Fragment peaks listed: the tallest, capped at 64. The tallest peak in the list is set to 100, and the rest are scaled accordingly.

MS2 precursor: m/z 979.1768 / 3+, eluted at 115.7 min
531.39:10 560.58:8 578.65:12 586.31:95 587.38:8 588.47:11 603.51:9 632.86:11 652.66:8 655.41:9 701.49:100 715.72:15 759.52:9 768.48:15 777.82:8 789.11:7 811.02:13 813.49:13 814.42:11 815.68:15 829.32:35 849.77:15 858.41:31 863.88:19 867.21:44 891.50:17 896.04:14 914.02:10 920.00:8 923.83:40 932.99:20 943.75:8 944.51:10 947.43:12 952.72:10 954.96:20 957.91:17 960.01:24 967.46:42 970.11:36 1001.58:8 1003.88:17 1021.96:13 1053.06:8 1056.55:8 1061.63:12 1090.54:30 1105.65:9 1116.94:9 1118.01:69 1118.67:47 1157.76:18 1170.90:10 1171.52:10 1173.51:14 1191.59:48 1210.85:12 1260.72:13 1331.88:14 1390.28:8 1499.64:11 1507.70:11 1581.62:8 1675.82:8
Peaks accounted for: 586.31 -> y5, 701.49 -> y6, 1260.72 -> y11, 1331.88 -> y12, 789.11 -> y15^2, 967.46 -> y19^2, 1191.59 -> b11, 759.52 -> b15^2, 1675.82 -> b17, 867.21 -> b18^2, 1118.01 -> b22^2, 829.32 -> b17-H2O^2, 815.68 -> b7 or y16-H2O^2, 923.83 -> y18^2 or b19^2, 1090.54 -> b10 or y9, 587.38 -> y5 iso1
Suggested sequence: (+229.16)-AASTAPSSTSTPAASSAGLIYIDPSNLR (probable)
Mods: a TMT 6/10/11-plex tag on the N-terminus; Molecular formula: C123[13C]4H208N33[15N]O45; Calculated mass: 2934.5137 Da; Share of listed intensity explained: 47%; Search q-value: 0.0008; Protein match: E3 ubiquitin-protein ligase UBR5 (UBR5, O95071); Taxon: Homo sapiens; Neutral mass: 2934.509 Da

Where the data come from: Species sampled: Homo sapiens. Digestion protease: trypsin. These are CID spectra acquired on Orbitrap Fusion Lumos. Fragments were measured at unit resolution, so match them within 0.5 m/z.